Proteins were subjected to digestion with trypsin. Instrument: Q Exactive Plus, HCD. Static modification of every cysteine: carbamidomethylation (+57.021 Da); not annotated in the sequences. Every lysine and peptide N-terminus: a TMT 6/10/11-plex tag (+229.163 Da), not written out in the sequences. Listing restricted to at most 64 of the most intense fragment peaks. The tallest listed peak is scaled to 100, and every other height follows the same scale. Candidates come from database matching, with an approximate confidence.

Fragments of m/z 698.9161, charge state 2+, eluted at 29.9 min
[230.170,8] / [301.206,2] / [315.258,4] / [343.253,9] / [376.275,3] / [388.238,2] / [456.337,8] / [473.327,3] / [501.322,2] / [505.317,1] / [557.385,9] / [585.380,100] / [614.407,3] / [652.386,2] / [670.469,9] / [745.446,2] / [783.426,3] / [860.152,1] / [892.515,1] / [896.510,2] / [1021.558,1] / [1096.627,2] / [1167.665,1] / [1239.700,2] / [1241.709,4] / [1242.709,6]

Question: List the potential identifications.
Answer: ASLLMFEK, very strong, 99%

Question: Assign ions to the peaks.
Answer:
230.170 → intact tag
301.206 → b(1)+
376.275 → y(1)+
388.238 → b(2)+
473.327 → a(3)+
501.322 → b(3)+
505.317 → y(2)+
614.407 → b(4)+
652.386 → y(3)+
745.446 → b(5)+
783.426 → y(4)+
892.515 → b(6)+
896.510 → y(5)+
1021.558 → b(7)+
1096.627 → y(7)+

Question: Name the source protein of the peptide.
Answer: Putative GTP binding protein (CTHT_0031270, G0S4J9, Chaetomium thermophilum), residues 184 to 191.

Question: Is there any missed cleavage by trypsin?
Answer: None present.

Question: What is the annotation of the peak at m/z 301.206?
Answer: Peak m/z 301.206 -> b(1)+: the first residue (A), charge 1+.